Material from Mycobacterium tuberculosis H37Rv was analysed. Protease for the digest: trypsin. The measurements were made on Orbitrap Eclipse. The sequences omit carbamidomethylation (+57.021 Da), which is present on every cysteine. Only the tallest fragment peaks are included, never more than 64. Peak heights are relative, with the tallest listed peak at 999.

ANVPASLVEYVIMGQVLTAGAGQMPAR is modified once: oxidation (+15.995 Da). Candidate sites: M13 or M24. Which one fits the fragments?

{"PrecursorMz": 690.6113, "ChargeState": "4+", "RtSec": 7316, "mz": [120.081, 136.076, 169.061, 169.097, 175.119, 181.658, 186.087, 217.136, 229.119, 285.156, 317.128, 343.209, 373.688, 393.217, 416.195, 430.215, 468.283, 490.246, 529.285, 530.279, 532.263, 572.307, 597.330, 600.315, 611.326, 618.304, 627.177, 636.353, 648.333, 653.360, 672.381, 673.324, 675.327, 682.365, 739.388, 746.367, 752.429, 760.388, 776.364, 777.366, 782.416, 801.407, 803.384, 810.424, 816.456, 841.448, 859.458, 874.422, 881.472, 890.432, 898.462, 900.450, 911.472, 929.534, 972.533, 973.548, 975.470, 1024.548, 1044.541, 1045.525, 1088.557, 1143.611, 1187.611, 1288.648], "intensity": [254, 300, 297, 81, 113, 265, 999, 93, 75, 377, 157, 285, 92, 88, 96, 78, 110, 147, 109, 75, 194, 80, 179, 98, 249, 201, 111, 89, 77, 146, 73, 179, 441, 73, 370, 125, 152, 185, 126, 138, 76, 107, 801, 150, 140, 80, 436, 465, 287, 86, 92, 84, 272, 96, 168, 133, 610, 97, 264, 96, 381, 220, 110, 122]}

Looking at y8 at 803.384, y9 at 874.422 and y10 at 975.470, the match is with M24, not with M13. Site assignment: M24 (ANVPASLVEYVIMGQVLTAGAGQM[Oxidation]PAR).

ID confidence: near certain, 99%
Matched peaks:
136.076: immonium Y
169.061: b2-NH3
169.097: int. PA
175.119: y1
186.087: b2
229.119: int. VE
285.156: b3
317.128: int. MGQ
343.209: y3
373.688: y7++
416.195: int. MGQV
430.215: int. IMGQ
468.283: int. PASLV
490.246: y4
597.330: int. PASLVE
611.326: y6-CH4SO
618.304: y5
653.360: b7
675.327: y6
682.365: y7-CH4SO
739.388: y8-CH4SO
746.367: y7
752.429: b8
803.384: y8
810.424: y9-CH4SO
874.422: y9
881.472: b9
911.472: y10-CH4SO
975.470: y10
1044.541: b10
1045.525: y20-NH3++
1088.557: y11
1143.611: b11
1187.611: y12